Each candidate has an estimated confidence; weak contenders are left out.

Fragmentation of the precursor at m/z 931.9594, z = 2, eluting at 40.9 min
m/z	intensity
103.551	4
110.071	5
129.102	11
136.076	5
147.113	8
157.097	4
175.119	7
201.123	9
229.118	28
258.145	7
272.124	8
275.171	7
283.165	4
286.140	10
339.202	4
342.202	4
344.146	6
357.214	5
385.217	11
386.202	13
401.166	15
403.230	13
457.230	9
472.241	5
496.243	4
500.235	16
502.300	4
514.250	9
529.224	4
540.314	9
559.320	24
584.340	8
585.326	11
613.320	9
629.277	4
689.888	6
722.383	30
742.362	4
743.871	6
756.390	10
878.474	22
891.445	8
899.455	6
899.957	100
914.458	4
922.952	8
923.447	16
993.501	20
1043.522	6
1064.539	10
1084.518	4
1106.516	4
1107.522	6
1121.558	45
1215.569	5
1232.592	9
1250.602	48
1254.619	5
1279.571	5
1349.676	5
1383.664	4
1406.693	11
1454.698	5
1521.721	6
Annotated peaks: y1+ at 147.113, y2+ at 275.171, y3+ at 403.230, y4+ at 502.300, y5+ at 559.320, y6+ at 722.383, y8+ at 878.474, y9+ at 993.501, y10+ at 1064.539, y11+ at 1121.558, y12+ at 1250.602, y13+ at 1349.676, y14+ at 1406.693, y15+ at 1521.721, b2+ at 229.118, b3+ at 342.202, b4+ at 457.230, b5+ at 514.250, b6+ at 613.320, b7+ at 742.362, y1-H2O+ at 129.102, y2-NH3+ at 258.145, y3-H2O+ at 385.217, y3-NH3+ at 386.202, y12-H2O+ at 1232.592, b5-H2O+ at 496.243, a2+ at 201.123, a6+ at 585.326, prec-H2O++ at 922.952, prec-NH3++ at 923.447, internal-GV at 157.097, internal-DGV at 272.124, internal-LDG at 286.140, internal-DLD at 344.146, internal-DLDG at 401.166, imm. Y at 136.076
First choice: LDLDGVEGADGVYGVQQK
Estimated probability: 0.99
Modifications: none
Formula: C80H127N21O30
Calculated monoisotopic mass: 1861.9058 Da
Precursor mass error: -0.8 ppm
Bonds covered: 15 of 17
Neutral mass: 1861.904 Da
Residues the ladder does not order: L1-D2, G11-V12

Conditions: Digest: trypsin. The peptide ions were fragmented by HCD; the mass spectrometer was Orbitrap Exploris 480.